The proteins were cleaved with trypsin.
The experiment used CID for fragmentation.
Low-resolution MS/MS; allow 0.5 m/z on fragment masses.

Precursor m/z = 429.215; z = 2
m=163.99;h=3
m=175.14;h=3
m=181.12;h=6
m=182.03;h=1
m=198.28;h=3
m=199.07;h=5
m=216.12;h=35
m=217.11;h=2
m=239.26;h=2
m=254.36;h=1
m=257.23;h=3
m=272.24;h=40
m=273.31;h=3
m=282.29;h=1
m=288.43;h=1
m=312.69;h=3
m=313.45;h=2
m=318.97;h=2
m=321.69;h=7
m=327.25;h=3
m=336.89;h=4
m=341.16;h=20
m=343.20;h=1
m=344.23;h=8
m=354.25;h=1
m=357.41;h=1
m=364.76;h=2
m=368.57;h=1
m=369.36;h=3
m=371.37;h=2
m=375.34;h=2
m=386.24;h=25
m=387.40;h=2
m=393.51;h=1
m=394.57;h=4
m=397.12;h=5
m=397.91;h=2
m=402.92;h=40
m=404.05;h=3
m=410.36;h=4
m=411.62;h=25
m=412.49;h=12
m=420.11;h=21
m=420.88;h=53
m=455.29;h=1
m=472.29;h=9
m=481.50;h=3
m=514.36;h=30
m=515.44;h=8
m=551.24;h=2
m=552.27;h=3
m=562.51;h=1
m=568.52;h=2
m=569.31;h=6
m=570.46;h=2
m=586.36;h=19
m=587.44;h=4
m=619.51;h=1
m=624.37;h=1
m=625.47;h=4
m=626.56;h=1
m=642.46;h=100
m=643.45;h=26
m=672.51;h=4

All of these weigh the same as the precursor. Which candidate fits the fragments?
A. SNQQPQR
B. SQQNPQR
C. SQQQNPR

C. The b and y ions that match come to 1 for A, 7 for B and 11 for C.

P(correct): 99%
What each peak is:
mz,ion
642.46,y5+
272.24,y2+
216.12,b2+
514.36,y4+
643.45,y5+ isotope
386.24,y3+
420.11,p-H2O++
586.36,b5+
472.29,b4+
344.23,b3+
515.44,y4+ isotope
321.69,y5++
569.31,b5-NH3+
199.07,b2-NH3+
587.44,b5+ isotope
175.14,y1+
327.25,b3-NH3+
198.28,b2-H2O+
387.40,y3+ isotope
570.46,b5-NH3+ isotope